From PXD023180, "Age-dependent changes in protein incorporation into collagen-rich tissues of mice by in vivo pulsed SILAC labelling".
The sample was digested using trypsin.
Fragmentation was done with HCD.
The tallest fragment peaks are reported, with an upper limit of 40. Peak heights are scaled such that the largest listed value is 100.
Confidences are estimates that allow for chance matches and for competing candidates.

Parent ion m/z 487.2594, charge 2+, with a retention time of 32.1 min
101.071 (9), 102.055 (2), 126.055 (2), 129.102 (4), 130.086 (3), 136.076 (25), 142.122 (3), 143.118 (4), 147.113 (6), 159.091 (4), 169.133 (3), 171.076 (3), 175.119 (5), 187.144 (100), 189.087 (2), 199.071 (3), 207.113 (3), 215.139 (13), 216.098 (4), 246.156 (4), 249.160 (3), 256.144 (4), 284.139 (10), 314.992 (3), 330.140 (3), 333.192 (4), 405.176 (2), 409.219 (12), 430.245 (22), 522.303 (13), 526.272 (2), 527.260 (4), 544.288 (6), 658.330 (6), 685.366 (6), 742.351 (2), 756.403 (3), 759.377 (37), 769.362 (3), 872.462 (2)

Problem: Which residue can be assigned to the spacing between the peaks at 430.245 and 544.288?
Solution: A difference of 114.043 is observed; it matches asparagine (N), residue mass 114.043.

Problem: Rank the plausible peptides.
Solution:
1. TLTNNPWK [99%]

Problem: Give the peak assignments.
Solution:
y1	147.113
y2	333.192
y3	430.245
y4	544.288
y5	658.330
y6	759.377
y7	872.462
b2	215.139
y1-H2O	129.102
y1-NH3	130.086
y4-NH3	527.260
y6-NH3	742.351
a2	187.144
internal-TN	216.098
internal-PW-CO	256.144
internal-PW	284.139
internal-TNN	330.140
imm. W	159.091

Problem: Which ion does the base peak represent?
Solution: What appears at m/z 187.144 is a2, namely the first 2 residues (TL), charge 1+, minus CO.

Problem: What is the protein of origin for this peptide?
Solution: Chondroadherin (Chad, O55226), residues 295 to 302.

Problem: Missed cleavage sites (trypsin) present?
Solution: No missed sites.

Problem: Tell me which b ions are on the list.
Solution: b2.